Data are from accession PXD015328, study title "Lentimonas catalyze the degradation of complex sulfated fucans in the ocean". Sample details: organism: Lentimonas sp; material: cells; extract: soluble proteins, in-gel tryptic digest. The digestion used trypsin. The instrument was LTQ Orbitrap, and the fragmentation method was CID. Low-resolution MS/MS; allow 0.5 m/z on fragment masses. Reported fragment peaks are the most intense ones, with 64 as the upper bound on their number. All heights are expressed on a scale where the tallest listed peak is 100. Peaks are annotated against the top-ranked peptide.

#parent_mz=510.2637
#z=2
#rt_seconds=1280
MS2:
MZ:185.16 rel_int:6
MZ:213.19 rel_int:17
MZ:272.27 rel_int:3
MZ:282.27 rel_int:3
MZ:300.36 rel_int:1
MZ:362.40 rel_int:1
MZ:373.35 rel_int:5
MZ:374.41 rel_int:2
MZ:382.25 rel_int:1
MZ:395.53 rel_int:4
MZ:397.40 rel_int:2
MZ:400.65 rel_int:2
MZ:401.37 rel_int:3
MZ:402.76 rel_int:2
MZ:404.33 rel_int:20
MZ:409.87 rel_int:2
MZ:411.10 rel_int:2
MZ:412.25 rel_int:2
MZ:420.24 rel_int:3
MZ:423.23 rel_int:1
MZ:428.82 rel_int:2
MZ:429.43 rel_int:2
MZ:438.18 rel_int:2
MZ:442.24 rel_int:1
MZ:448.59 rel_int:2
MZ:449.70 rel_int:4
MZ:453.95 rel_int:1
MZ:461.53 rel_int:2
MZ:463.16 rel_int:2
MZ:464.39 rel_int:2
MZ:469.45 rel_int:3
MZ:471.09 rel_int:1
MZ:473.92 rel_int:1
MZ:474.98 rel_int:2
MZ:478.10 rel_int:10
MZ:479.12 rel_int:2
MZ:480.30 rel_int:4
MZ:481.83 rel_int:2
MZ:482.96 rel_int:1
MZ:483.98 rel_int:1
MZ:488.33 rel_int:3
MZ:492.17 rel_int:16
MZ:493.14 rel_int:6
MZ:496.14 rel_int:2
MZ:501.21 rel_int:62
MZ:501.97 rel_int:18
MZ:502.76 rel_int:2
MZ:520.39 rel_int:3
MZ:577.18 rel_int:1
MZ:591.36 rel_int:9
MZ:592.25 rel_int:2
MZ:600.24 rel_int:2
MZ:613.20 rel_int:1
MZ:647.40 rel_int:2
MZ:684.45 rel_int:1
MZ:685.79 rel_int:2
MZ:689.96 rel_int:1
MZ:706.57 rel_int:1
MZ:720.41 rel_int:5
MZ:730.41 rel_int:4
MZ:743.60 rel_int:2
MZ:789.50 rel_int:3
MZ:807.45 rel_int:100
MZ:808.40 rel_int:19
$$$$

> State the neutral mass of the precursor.
1018.513 Da = 2 × (m/z − 1.00728).

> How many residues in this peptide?
A total of 9 residues.

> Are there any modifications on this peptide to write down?
Yes. To be listed: oxidation on M6.

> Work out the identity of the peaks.
373.35 -> y3 +TPR; 520.39 -> y4 +M[Oxidation]; 591.36 -> y5 +A; 807.45 -> y7 +SE; 404.33 -> y7^2+; 213.19 -> b2 +LV; 789.50 -> y7-18; 282.27 -> b3-18; 730.41 -> b7-18; 185.16 -> a2; 401.37 -> a4; 501.21 -> p-18^2+; 374.41 -> y3 isotope; 592.25 -> y5 isotope; 808.40 -> y7 isotope

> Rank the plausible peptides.
LVSEAM[Oxidation]TPR
Estimated confidence: very strong, 99%
Close rivals: none found